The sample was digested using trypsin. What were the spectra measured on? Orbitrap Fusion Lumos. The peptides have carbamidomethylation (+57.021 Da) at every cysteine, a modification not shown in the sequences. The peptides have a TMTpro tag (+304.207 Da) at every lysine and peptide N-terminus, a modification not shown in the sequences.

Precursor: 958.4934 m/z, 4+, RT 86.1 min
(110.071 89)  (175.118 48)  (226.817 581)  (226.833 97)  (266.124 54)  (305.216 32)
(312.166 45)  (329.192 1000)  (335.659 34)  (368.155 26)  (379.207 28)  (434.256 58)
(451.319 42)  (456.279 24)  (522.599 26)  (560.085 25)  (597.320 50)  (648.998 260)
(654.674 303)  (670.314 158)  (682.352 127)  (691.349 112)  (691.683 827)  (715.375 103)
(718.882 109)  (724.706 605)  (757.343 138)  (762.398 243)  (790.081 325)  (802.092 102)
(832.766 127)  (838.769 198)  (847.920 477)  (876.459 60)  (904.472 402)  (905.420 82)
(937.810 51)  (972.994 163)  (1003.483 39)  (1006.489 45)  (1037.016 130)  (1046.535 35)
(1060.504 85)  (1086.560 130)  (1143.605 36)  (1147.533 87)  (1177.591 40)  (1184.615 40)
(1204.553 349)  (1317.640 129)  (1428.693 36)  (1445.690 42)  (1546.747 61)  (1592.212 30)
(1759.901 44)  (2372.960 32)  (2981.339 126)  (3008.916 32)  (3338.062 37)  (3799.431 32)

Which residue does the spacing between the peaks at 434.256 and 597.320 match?
The two peaks differ by 163.064; this matches tyrosine (Y), residue mass 163.063.

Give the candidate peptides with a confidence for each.
EYYEKDEELHQVLTQIGSGVFSPEDPGR (firm, 99%)

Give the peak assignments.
{"175.118": "y1", "329.192": "y3", "670.314": "y6", "335.659": "y6^2", "757.343": "y7", "1003.483": "y9", "1060.504": "y10", "1147.533": "y11", "1204.553": "y12", "1317.640": "y13", "1445.690": "y14", "1546.747": "y15", "434.256": "b1", "597.320": "b2", "718.882": "b6^2", "847.920": "b8^2", "904.472": "b9^2", "972.994": "b10^2", "648.998": "b10^3", "1037.016": "b11^2", "691.683": "b11^3", "1086.560": "b12^2", "724.706": "b12^3", "762.398": "b13^3", "838.769": "b15^3", "876.459": "b16^3", "312.166": "y3-NH3", "1184.615": "b14-H2O^2", "266.124": "int. HQ", "379.207": "int. LHQ", "456.279": "int. LTQI", "110.071": "immonium H", "305.216": "tag ion"}

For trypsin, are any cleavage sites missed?
Total missed: 1 (after K5).